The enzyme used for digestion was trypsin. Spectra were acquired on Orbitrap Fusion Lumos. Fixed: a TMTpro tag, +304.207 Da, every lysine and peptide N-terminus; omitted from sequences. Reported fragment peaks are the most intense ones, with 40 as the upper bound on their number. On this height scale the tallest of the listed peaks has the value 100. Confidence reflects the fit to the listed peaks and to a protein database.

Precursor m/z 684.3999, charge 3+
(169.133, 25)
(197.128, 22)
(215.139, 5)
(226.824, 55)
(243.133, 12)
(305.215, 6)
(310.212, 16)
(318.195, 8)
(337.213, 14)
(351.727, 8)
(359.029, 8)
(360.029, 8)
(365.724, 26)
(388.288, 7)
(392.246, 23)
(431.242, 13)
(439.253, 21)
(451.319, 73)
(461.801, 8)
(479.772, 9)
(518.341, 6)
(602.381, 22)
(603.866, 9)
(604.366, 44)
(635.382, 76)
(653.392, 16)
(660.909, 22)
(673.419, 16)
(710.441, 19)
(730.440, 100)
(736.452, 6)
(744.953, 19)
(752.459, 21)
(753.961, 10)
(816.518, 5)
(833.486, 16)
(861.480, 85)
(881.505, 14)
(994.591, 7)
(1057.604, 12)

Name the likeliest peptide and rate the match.
SPIAGMPVLEVW(ox)K, probability 90%

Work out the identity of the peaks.
ion	m/z
internal PV-CO	169.133
internal PV	197.128
internal LE-CO	215.139
internal LE	243.133
cleaved tag	305.215
internal PVL	310.212
b1	392.246
internal PVLE	439.253
y1	451.319
b3	602.381
y2-H2O	635.382
y2	653.392
b4	673.419
b5	730.440
y3	752.459
a6	833.486
b6	861.480
y4	881.505
y5	994.591
b8	1057.604

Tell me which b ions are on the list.
b1, b3, b4, b5, b6 and b8.

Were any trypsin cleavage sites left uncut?
No, none.